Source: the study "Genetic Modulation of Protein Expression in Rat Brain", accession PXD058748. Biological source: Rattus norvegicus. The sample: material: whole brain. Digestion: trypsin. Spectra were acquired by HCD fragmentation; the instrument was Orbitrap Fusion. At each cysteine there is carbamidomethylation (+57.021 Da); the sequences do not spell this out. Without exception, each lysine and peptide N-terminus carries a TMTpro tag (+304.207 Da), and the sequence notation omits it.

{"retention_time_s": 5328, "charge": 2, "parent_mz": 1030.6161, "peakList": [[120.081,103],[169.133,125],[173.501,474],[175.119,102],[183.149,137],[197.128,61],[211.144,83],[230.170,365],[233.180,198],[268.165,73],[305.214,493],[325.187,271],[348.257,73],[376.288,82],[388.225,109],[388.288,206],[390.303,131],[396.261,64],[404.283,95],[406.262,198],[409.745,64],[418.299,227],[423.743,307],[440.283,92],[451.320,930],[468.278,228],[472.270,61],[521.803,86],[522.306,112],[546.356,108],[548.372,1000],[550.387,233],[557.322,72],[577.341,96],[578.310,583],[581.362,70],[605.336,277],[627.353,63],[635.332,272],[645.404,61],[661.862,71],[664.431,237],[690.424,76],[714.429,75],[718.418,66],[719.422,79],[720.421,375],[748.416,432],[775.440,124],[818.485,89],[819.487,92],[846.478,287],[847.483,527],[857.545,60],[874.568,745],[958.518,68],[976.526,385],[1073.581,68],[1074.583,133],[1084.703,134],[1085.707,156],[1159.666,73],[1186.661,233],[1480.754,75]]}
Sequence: TGDGIVEPIPLNVK 0.99
Formula: C81[13C]14H160N18[15N]4O27
Calculated mass: 2059.2174 Da
Precursor mass error: +0.1 ppm
Explained intensity: 50%
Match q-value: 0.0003
From protein: G patch domain-containing protein 11 (Gpatch11, F1LV52)
Residues: 95-108
Protein's organism: Rattus norvegicus
Annotated peaks: 305.214 whole tag | 325.187 internal PLN | 406.262 b1 | 451.320 y1 | 550.387 y2 | 578.310 b3 | 635.332 b4 | 664.431 y3 | 720.421 a5 | 748.416 b5 | 819.487 a6 | 847.483 b6 | 857.545 y5-NH3 | 874.568 y5 | 958.518 b7-H2O | 976.526 b7 | 1073.581 b8 | 1084.703 y7 | 1085.707 y7 iso1 | 1186.661 b9